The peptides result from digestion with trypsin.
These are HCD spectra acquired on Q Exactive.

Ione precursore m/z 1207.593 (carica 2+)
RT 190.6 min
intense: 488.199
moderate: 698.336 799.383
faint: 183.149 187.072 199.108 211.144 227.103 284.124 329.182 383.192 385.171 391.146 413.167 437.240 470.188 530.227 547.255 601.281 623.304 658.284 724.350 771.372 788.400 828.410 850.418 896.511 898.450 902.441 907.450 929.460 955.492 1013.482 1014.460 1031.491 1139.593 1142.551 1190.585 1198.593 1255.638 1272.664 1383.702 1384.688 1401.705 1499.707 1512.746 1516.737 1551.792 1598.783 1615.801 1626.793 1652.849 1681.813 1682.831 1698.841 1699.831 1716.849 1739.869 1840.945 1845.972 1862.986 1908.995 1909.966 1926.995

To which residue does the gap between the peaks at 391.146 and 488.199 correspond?
Taking the difference yields 97.053, in agreement with proline (P), residue mass 97.053.

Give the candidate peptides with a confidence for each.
{"QSLAM[Oxidation]QLNEKLEDVTPLPEGEG": 0.99}

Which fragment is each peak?
- 183.15: internal-PL-CO
- 187.07: y2-H2O
- 199.11: internal-TP
- 211.14: internal-PL
- 227.10: internal-PE
- 284.12: internal-PEG
- 329.18: b3
- 383.19: b4-NH3
- 391.15: y4
- 413.17: internal-PEGE
- 437.24: internal-PLPE
- 470.19: y5-H2O
- 488.20: y5
- 530.23: b5-NH3
- 547.26: b5
- 601.28: y6
- 623.30: internal-PLPEGE
- 658.28: b6-NH3
- 698.34: y7
- 771.37: b7-NH3
- 788.40: b7
- 799.38: y8
- 850.42: b15-NH3^2
- 898.45: y9
- 902.44: b8
- 907.45: b16^2
- 1013.48: y10
- 1014.46: b9-NH3
- 1031.49: b9
- 1142.55: b10-NH3
- 1198.59: precursor-H2O^2
- 1255.64: b11-NH3
- 1272.66: b11
- 1383.70: y13
- 1384.69: b12-NH3
- 1401.71: b12
- 1499.71: b13-NH3
- 1512.75: y14
- 1516.74: b13
- 1598.78: b14-NH3
- 1615.80: b14
- 1626.79: y15
- 1652.85: b15-CH4SO
- 1698.84: b15-H2O
- 1699.83: b15-NH3
- 1716.85: b15
- 1739.87: y16
- 1862.99: b17-CH4SO
- 1909.97: b17-NH3
- 1927.00: b17